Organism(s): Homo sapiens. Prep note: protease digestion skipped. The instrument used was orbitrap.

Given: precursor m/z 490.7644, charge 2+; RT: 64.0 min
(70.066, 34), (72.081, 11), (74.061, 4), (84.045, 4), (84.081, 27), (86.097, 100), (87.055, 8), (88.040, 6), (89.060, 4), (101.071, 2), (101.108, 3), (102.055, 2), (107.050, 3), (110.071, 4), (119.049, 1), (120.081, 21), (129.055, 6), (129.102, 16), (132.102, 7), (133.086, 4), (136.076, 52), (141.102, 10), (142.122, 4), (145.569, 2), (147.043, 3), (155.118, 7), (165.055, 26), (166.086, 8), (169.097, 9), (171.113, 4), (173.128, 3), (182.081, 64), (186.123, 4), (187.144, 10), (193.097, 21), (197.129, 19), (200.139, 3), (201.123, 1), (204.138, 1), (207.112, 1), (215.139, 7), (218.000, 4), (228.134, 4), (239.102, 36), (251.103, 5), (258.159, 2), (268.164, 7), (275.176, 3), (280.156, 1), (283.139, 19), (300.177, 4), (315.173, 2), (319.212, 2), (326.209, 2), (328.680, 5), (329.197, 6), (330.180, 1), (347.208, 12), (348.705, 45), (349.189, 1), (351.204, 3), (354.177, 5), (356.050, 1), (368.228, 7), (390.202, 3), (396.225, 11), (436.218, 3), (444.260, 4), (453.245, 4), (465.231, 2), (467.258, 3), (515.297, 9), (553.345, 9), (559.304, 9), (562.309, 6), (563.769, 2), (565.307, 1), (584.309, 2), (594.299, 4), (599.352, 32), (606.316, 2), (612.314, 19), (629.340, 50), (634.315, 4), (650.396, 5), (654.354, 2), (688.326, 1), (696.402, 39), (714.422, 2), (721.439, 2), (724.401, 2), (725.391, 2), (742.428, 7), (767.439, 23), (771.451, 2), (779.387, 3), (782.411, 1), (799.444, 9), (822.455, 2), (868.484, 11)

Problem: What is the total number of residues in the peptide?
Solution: Its length is 9 residues.

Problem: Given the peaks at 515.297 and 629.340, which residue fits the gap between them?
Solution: Subtraction gives 114.043, which matches the residue mass of asparagine (N) (114.043).

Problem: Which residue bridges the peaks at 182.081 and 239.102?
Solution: The step is 57.021; glycine (G) has residue mass 57.021 and matches it.

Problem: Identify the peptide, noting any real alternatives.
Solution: KFAPANLGY [0.99]

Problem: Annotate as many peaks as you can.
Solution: 70.066 [immonium P], 84.081 [immonium K-NH3], 86.097 [immonium L/I], 87.055 [immonium N], 101.108 [a1], 120.081 [immonium F], 136.076 [immonium Y], 141.102 [int AP-CO], 169.097 [int AP], 171.113 [int LG], 182.081 [y1], 200.139 [int NL-CO], 228.134 [int NL], 239.102 [y2], 258.159 [b2-H2O], 283.139 [int PAN], 315.173 [b6++], 319.212 [a3], 329.197 [b3-H2O], 330.180 [b3-NH3], 347.208 [b3], 354.177 [int APAN], 396.225 [int PANL], 444.260 [b4], 453.245 [int PANLG], 515.297 [b5], 612.314 [b6-NH3], 629.340 [b6], 634.315 [y6], 688.326 [y7-NH3], 725.391 [b7-NH3], 742.428 [b7], 771.451 [a8], 799.444 [b8]